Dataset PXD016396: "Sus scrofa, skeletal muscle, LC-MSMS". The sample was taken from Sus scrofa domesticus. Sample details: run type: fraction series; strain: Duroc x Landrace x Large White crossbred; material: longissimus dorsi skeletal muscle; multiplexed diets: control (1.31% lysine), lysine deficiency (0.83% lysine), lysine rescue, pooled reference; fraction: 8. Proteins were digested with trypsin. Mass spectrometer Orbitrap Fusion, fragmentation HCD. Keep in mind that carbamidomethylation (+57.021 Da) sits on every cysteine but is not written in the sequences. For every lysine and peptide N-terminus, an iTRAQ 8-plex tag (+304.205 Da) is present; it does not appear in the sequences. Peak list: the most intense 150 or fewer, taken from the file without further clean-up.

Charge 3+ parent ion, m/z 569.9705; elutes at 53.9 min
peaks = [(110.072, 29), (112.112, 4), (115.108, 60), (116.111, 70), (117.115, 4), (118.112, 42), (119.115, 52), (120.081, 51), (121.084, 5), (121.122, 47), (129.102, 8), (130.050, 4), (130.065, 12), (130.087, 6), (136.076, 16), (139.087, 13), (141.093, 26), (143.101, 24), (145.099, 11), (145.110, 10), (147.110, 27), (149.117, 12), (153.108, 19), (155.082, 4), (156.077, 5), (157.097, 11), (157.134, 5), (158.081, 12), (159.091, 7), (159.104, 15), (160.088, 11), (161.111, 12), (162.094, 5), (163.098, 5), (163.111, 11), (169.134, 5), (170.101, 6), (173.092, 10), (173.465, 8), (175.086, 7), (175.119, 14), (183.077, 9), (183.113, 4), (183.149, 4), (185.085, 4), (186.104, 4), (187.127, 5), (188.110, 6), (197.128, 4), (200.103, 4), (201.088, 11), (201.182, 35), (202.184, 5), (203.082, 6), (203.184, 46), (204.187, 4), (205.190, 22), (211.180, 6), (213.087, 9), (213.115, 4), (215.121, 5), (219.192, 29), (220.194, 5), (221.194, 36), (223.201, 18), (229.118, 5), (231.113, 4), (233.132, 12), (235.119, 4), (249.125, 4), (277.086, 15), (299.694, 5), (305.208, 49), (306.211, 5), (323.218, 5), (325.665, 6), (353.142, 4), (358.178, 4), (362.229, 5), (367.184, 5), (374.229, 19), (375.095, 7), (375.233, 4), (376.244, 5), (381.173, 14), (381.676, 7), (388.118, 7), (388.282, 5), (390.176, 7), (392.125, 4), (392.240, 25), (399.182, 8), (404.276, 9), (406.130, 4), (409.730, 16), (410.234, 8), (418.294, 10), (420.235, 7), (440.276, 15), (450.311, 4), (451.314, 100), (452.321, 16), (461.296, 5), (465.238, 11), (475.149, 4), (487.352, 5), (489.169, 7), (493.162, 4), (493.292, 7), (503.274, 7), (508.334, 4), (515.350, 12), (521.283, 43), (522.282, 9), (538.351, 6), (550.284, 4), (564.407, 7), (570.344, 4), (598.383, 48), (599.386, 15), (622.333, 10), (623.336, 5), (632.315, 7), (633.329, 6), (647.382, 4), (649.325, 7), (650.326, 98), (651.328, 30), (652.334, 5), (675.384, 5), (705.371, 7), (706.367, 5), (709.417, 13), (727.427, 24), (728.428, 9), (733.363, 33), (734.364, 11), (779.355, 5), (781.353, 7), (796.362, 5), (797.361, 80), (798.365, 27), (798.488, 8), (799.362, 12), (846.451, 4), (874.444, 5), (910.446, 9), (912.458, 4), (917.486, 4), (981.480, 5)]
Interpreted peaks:
451.314  y1
598.383  y2
299.694  y2++
727.427  y3
392.240  b1
521.283  b2
650.326  b3
797.361  b4
910.446  b5
981.480  b6
709.417  y3-H2O
503.274  b2-H2O
632.315  b3-H2O
733.363  b4-CH4SO
779.355  b4-H2O
846.451  b5-CH4SO
917.486  b6-CH4SO
493.292  a2
622.333  a3
115.108  tag reporter
116.111  tag reporter
117.115  tag reporter
118.112  tag reporter
119.115  tag reporter
121.122  tag reporter
452.321  y1 isotope
522.282  b2 isotope
599.386  y2 isotope
623.336  a3 isotope
651.328  b3 isotope
652.334  b3 2nd isotope
728.428  y3 isotope
734.364  b4-CH4SO isotope
798.365  b4 isotope
799.362  b4 2nd isotope
Peptide: SEEM[Oxidation]IAEFK, very high, 99%
Modifications: oxidation on M4; Molecular formula: C61[13C]14H122N16[15N]2O24S; Calculated mass: 1706.9010 Da; Precursor error: -6.7 ppm; Explained intensity: 45%; Backbone bonds with an ion: 8 of 8; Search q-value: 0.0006; Peptide ends: one end was not made by the enzyme; Residues whose order the peaks leave open: none